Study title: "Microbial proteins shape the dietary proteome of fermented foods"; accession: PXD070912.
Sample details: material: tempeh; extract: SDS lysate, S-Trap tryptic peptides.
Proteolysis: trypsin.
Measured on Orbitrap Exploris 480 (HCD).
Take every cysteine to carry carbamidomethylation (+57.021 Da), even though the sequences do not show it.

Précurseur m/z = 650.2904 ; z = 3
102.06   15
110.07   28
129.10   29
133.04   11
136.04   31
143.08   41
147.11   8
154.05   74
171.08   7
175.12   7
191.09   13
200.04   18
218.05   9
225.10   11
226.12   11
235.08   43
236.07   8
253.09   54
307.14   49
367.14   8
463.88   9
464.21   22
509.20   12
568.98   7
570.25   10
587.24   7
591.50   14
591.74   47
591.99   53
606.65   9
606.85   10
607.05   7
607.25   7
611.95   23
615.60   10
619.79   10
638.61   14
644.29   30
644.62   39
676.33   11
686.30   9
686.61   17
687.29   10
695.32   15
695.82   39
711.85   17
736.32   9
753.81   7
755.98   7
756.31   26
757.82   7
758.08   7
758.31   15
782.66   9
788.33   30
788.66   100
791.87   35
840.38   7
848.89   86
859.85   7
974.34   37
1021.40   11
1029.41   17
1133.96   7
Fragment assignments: 175.12 -> y1 +R; 570.25 -> y10^2+; 619.79 -> y11^2+ +V; 676.33 -> y12^2+ +L; 711.85 -> y13^2+ +A; 791.87 -> y14^2+ +C; 848.89 -> y15^2+ +N; 611.95 -> y16^3+ +H; 253.09 -> b2 +DH; 367.14 -> b3 +N; 840.38 -> y15-NH3^2+; 225.10 -> a2; 644.29 -> prec-H2O^3+; 644.62 -> prec-NH3^3+; 102.06 -> immonium E; 110.07 -> immonium H; 133.04 -> immonium C(cam)
Potential peptides:
1. DHNCALVCRNEGFSGGR - highly likely
Mods: only the fixed ones
Elemental formula: C77H121N29O27S2
Precursor error: +3.4 ppm
Share of listed intensity explained: 29%